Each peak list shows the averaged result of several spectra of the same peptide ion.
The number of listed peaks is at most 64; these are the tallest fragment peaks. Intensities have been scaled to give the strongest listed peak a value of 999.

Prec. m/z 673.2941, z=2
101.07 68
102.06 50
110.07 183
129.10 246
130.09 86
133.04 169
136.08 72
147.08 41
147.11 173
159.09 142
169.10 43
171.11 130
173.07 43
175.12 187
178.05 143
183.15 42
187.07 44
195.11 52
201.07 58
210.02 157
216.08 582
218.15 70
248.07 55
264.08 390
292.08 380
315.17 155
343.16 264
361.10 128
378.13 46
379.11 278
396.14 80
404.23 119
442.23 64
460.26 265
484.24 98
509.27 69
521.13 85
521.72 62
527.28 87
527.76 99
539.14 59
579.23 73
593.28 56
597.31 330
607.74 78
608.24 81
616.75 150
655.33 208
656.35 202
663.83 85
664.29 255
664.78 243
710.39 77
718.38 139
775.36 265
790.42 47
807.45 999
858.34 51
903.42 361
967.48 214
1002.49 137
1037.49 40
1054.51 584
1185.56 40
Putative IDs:
  C(+57.02)MSC(+57.02)PLHRDGI (confidence 99%)
Mods: carbamidomethylation on C1 and carbamidomethylation on C4; Formula: C53H88N18O17S3; Calculated mass: 1344.5737 Da; Explained intensity: 55%; Backbone bonds with an ion: 10 of 10
Annotation: H immonium = 110.07, a1 = 133.04, y2-H2O = 171.11, int. SC(+57.02) = 248.07, a2 = 264.08, b2 = 292.08, b3-H2O = 361.10, b3 = 379.11, y7++ = 404.23, y4 = 460.26, y8++ = 484.24, b4-H2O = 521.13, b8++ = 521.72, y9++ = 527.76, b4 = 539.14, b9++ = 579.23, y10++ = 593.28, y5 = 597.31, b10++ = 607.74, b10++ 13C = 608.24, prec-H2O++ = 664.29, prec-NH3++ = 664.78, y6 = 710.39, y7-NH3 = 790.42, y7 = 807.45, y8 = 967.48, y9-NH3 = 1037.49, y9 = 1054.51, y10 = 1185.56

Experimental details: The sample was sourced from Escherichia coli. Fragmentation type: HCD.